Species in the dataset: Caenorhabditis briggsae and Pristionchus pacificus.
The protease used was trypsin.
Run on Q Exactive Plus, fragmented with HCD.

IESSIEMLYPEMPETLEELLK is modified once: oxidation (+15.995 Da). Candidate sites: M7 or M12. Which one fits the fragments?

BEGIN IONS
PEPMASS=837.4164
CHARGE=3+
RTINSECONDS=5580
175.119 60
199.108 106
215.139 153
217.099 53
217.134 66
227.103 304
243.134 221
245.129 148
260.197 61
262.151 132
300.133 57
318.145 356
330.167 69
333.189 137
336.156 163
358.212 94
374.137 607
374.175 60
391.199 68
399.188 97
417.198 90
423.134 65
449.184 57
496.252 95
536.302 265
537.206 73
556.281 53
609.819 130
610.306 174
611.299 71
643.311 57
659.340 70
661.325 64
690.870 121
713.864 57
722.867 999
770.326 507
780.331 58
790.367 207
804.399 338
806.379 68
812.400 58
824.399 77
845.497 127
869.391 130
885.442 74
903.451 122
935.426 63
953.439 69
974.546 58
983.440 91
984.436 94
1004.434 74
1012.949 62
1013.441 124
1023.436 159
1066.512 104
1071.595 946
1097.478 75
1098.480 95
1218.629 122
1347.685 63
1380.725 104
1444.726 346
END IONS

Evidence: y12++ at 722.867, y13++ at 804.399 and y12 at 1444.726. Fits M12. Does not fit M7. Site = M12; peptide = IESSIEMLYPEM[+15.9949]PETLEELLK.

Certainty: confident, 98%
Annotation:
mz,ion
199.11,int PE-CO
215.14,a2
227.10,int PE
243.13,b2
260.20,y2
330.17,b3
374.14,int PEM[+15.9949]
374.18,int IEM
399.19,b4-H2O
417.20,b4
536.30,y9++
537.21,int YPEM[+15.9949]
609.82,y10++
690.87,y12-CH4SO++
713.86,y12-H2O++
722.87,y12++
790.37,b7
804.40,y13++
845.50,y7
885.44,b8-H2O
903.45,b8
974.55,y8
1066.51,b9
1071.60,y9
1218.63,y10
1347.69,y11
1380.73,y12-CH4SO
1444.73,y12